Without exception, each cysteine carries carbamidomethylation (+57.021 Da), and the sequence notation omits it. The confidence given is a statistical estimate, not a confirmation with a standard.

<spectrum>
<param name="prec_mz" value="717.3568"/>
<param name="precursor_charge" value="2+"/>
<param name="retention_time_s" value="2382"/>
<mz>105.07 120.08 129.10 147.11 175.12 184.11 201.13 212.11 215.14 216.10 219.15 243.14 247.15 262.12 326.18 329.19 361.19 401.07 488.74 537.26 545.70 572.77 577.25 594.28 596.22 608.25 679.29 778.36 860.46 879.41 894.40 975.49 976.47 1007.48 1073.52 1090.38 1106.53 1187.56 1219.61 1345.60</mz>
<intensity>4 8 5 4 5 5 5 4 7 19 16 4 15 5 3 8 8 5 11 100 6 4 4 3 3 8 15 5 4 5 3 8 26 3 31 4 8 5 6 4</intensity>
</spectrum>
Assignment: VFNPPTVAGTCDR (high, 99%)
Mods: only the fixed ones | Calculated mass: 1432.6769 Da | Matched intensity: 71% | Backbone bonds with an ion: 8 of 12 | Protein match: Adenylate kinase (adk, A0AAW9JXV1) | Organism: Carnobacterium maltaromaticum | Stretches of unproven order: V1-F2, G9-D12
Marked peaks: 537.26 [y10 2+] | 1073.52 [y10] | 976.47 [y9] | 219.15 [a2] | 247.15 [b2] | 679.29 [y6] | 488.74 [y9 2+] | 608.25 [y5] | 120.08 [imm F] | 329.19 [TVAG internal] | 361.19 [b3] | 1187.56 [y11] | 175.12 [y1] | 201.13 [TV internal] | 879.41 [y8] | 184.11 [NP-CO internal] | 778.36 [y7] | 212.11 [NP internal] | 594.28 [y11 2+]

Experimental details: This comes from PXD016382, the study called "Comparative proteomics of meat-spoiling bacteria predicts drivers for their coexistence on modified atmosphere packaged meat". The protease here was trypsin. The fragmentation method was HCD, and the measurements were made on Q Exactive HF-X.